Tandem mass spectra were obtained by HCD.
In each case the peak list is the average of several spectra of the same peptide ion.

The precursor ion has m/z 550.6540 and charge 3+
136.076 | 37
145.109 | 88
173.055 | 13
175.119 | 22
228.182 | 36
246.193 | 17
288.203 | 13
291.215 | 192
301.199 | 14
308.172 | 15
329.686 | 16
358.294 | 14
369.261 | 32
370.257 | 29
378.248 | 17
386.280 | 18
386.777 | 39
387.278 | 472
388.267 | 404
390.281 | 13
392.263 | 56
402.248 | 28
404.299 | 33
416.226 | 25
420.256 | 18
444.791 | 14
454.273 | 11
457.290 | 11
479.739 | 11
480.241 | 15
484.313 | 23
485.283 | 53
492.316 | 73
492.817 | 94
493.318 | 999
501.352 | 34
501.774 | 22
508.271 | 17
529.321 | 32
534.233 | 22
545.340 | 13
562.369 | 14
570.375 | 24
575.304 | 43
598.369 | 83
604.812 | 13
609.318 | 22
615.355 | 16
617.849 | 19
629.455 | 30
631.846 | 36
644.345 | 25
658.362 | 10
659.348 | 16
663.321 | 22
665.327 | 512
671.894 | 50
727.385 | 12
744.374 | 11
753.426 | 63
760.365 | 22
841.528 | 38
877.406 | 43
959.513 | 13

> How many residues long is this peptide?
Peptide length = 10 residues.

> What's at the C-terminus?
K, lysine.

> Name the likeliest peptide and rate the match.
* [iTRAQ4plex]-YLEDPDK[iTRAQ4plex]IPK[iTRAQ4plex] (near certain)

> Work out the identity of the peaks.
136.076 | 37 [Y immonium]
145.109 | 88 [tag ion]
173.055 | 13 [unknown]
175.119 | 22 [unknown]
228.182 | 36 [unknown]
246.193 | 17 [unknown]
288.203 | 13 [unknown]
291.215 | 192 [y1]
301.199 | 14 [unknown]
308.172 | 15 [b1]
329.686 | 16 [unknown]
358.294 | 14 [unknown]
369.261 | 32 [unknown]
370.257 | 29 [y2-H2O]
378.248 | 17 [unknown]
386.280 | 18 [unknown]
386.777 | 39 [unknown]
387.278 | 472 [y4^2]
388.267 | 404 [y2]
390.281 | 13 [unknown]
392.263 | 56 [unknown]
402.248 | 28 [unknown]
404.299 | 33 [unknown]
416.226 | 25 [unknown]
420.256 | 18 [unknown]
444.791 | 14 [y5^2]
454.273 | 11 [unknown]
457.290 | 11 [unknown]
479.739 | 11 [unknown]
480.241 | 15 [unknown]
484.313 | 23 [unknown]
485.283 | 53 [int(PDK[iTRAQ4plex])]
492.316 | 73 [unknown]
492.817 | 94 [unknown]
493.318 | 999 [y6^2]
501.352 | 34 [y3]
501.774 | 22 [unknown]
508.271 | 17 [unknown]
529.321 | 32 [unknown]
534.233 | 22 [unknown]
545.340 | 13 [unknown]
562.369 | 14 [unknown]
570.375 | 24 [unknown]
575.304 | 43 [b7^2]
598.369 | 83 [int(PDK[iTRAQ4plex]I)]
604.812 | 13 [unknown]
609.318 | 22 [unknown]
615.355 | 16 [y8^2]
617.849 | 19 [unknown]
629.455 | 30 [unknown]
631.846 | 36 [b8^2]
644.345 | 25 [unknown]
658.362 | 10 [unknown]
659.348 | 16 [unknown]
663.321 | 22 [unknown]
665.327 | 512 [b4]
671.894 | 50 [y9^2]
727.385 | 12 [unknown]
744.374 | 11 [b5-H2O]
753.426 | 63 [unknown]
760.365 | 22 [unknown]
841.528 | 38 [unknown]
877.406 | 43 [b6]
959.513 | 13 [unknown]

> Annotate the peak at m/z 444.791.
The m/z 444.791 peak is y5^2, meaning the last 5 residues (DKIPK), charge 2+.